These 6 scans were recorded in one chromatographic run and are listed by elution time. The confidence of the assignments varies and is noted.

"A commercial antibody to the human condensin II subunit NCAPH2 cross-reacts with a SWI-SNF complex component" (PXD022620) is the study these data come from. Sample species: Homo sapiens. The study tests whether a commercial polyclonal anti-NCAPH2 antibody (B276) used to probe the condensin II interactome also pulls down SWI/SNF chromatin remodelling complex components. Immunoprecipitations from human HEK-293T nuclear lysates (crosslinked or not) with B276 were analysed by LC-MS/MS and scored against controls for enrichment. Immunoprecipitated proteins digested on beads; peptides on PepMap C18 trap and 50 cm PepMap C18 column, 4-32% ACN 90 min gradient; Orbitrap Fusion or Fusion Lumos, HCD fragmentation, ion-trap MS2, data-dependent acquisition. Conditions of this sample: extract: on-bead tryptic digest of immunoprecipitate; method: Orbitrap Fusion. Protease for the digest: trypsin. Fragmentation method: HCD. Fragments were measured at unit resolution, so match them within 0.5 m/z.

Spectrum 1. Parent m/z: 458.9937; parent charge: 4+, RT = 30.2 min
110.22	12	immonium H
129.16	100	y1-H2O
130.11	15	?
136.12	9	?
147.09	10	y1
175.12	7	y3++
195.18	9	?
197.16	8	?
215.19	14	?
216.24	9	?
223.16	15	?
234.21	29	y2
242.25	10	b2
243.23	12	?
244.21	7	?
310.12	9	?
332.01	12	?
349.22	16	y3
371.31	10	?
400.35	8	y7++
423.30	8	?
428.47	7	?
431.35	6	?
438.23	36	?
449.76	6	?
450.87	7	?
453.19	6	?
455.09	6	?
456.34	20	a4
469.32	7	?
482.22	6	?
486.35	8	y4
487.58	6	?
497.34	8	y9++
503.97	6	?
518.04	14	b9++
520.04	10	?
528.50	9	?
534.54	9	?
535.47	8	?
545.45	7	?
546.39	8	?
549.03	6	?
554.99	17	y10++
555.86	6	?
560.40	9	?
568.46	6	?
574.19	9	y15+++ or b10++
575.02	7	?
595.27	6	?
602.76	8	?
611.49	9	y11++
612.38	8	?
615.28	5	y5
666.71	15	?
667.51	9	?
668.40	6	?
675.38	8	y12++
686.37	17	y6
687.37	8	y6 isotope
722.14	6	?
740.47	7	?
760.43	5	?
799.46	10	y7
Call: LKLEQIDGHIAEHN(+0.98)SK (very high)

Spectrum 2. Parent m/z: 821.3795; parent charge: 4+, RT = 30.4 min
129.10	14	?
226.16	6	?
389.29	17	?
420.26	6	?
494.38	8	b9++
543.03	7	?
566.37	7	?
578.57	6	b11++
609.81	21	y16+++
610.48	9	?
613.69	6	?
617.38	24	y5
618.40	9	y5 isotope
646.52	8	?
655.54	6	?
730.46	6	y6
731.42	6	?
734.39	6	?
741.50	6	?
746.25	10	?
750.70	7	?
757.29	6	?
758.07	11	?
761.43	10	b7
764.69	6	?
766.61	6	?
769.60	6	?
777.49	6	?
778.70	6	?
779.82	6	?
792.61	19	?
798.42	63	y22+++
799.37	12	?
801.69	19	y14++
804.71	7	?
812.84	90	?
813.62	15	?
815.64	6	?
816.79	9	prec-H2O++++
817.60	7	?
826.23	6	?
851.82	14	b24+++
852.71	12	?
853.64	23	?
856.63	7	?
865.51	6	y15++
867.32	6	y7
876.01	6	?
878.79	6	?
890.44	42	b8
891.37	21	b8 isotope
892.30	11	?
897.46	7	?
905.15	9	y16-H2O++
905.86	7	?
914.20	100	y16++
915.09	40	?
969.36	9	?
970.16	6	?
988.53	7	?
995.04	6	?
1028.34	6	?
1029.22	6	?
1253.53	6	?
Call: KCEAEEAEPPAATQPQTSETQTSHLPESER with an M+1 precursor (high)

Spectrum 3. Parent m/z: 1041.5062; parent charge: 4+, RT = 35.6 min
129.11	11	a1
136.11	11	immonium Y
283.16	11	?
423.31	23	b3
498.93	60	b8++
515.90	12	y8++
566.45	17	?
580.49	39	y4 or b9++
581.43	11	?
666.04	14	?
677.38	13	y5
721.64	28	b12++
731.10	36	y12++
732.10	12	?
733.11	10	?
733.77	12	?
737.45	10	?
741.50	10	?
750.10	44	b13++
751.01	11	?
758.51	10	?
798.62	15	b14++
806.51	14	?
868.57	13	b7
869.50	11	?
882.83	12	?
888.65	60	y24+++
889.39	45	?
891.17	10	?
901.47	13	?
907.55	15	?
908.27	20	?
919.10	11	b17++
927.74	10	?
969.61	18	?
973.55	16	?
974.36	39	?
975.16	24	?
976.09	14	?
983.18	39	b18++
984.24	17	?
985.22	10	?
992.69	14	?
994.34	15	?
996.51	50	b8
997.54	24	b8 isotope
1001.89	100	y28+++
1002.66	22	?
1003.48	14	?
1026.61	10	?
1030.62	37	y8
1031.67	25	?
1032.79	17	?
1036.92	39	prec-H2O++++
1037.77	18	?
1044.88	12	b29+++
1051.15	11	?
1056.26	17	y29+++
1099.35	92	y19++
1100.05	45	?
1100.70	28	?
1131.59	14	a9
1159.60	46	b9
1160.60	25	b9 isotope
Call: RHEPYGQQYPGQGPPSGQPPYGGHQPGLYPQQPNYKR with an M+2 precursor (high)

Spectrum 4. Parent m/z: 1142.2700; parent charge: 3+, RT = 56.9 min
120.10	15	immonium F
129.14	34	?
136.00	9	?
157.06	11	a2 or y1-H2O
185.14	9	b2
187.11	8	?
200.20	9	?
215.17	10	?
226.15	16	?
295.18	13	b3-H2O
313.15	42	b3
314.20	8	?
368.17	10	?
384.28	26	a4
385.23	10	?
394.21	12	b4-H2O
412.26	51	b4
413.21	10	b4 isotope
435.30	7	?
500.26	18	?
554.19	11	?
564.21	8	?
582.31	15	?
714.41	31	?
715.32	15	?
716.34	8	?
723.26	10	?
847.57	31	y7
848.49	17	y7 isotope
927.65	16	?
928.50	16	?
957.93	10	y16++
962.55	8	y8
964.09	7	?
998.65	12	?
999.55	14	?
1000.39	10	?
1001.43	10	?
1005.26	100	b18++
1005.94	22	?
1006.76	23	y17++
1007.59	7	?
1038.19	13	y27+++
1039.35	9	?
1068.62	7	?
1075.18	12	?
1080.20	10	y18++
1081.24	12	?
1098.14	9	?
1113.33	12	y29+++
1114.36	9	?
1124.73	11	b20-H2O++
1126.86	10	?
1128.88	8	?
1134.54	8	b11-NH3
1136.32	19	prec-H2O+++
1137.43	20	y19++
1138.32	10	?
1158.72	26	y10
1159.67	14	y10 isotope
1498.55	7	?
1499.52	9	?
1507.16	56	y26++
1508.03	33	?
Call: SPQVPAAQQMLNFPEKNKEKPVDLQNFGLR with an M+1 precursor (high)

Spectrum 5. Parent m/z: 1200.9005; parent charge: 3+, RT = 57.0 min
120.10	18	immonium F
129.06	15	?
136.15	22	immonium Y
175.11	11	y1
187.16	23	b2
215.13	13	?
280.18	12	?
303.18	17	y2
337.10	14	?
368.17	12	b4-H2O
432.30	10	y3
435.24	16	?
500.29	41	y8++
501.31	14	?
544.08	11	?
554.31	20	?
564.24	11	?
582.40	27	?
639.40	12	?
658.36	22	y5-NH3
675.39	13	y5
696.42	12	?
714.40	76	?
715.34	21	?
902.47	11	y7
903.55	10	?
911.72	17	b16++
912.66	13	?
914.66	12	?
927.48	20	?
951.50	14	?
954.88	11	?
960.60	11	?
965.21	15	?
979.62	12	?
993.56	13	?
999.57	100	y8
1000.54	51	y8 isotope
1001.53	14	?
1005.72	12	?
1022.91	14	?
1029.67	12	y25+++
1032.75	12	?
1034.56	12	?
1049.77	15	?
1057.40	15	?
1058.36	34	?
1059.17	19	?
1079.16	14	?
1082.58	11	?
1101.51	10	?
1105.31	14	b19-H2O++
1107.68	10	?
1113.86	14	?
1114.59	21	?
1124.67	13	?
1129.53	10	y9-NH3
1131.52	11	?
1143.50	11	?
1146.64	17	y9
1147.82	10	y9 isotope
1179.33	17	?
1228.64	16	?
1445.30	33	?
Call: ADAQQNKFNKDQQSAFYEILNM(+15.99)PNLNEEQR with an M+1 precursor (moderate)

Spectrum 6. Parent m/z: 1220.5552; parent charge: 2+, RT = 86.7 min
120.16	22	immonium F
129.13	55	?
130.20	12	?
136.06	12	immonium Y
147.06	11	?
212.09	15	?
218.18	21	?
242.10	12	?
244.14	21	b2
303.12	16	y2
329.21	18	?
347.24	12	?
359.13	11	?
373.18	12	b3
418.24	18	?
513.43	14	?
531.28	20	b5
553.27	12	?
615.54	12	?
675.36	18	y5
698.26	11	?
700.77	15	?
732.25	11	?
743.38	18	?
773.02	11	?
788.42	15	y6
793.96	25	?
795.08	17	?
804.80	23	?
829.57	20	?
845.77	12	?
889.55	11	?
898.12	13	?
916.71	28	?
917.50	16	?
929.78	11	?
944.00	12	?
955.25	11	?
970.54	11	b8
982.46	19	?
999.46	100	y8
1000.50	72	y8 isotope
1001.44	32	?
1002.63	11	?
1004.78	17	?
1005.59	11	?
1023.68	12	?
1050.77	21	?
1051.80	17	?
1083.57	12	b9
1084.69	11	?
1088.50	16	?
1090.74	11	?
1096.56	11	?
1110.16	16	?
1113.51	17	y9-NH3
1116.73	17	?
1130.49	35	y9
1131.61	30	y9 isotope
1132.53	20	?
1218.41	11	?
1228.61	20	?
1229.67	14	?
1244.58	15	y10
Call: DQQ(+0.98)SAFYEILNMPNLNEEQR (high); or DQ(+0.98)QSAFYEILNMPNLNEEQR (very low)
The fragments leave the site open.